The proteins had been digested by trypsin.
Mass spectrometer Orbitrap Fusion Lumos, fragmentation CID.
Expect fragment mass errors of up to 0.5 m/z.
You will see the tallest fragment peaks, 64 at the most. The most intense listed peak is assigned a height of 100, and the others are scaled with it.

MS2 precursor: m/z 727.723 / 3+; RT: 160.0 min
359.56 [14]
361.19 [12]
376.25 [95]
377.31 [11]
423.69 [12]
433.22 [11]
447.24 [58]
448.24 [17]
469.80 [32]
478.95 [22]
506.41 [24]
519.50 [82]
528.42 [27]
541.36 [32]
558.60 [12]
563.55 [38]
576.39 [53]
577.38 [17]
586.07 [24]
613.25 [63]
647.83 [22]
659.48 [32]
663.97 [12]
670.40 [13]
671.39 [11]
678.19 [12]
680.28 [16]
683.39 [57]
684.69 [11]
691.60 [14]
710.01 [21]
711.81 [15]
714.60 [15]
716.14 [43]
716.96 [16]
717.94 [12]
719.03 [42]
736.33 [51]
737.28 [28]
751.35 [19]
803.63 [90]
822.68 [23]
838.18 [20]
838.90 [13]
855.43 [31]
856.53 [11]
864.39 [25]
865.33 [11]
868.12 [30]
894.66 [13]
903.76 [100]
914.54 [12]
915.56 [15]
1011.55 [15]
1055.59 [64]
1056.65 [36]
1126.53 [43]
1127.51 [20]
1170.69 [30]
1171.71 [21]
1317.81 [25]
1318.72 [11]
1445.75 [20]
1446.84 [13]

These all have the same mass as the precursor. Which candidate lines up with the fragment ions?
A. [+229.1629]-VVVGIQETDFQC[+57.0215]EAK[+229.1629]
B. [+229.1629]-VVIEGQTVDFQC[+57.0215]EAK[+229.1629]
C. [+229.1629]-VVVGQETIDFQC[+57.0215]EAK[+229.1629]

Best fit: B

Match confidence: 99%
Assigned peaks:
| m/z | ion |
|---|---|
| 376.25 | y1 |
| 377.31 | y1 iso1 |
| 447.24 | y2 |
| 448.24 | y2 iso1 |
| 469.80 | b7-H2O 2+ |
| 478.95 | b7 2+ |
| 506.41 | y6 2+ |
| 519.50 | b8-H2O 2+ |
| 528.42 | b8 2+ |
| 541.36 | b3 |
| 563.55 | y7 2+ |
| 576.39 | y3 |
| 577.38 | y3 iso1 |
| 586.07 | b9 2+ |
| 613.25 | y8 2+ |
| 659.48 | b10 2+ |
| 663.97 | y9 2+ |
| 670.40 | b4 |
| 714.60 | b11-H2O 2+ |
| 736.33 | y4 |
| 737.28 | y4 iso1 |
| 803.63 | b12 2+ |
| 855.43 | b6 |
| 856.53 | b6 iso1 |
| 864.39 | y5 |
| 865.33 | y5 iso1 |
| 868.12 | b13 2+ |
| 894.66 | b14-H2O 2+ |
| 903.76 | b14 2+ |
| 1011.55 | y6 |
| 1055.59 | b8 |
| 1056.65 | b8 iso1 |
| 1126.53 | y7 |
| 1127.51 | y7 iso1 |
| 1170.69 | b9 |
| 1171.71 | b9 iso1 |
| 1317.81 | b10 |
| 1318.72 | b10 iso1 |
| 1445.75 | b11 |
| 1446.84 | b11 iso1 |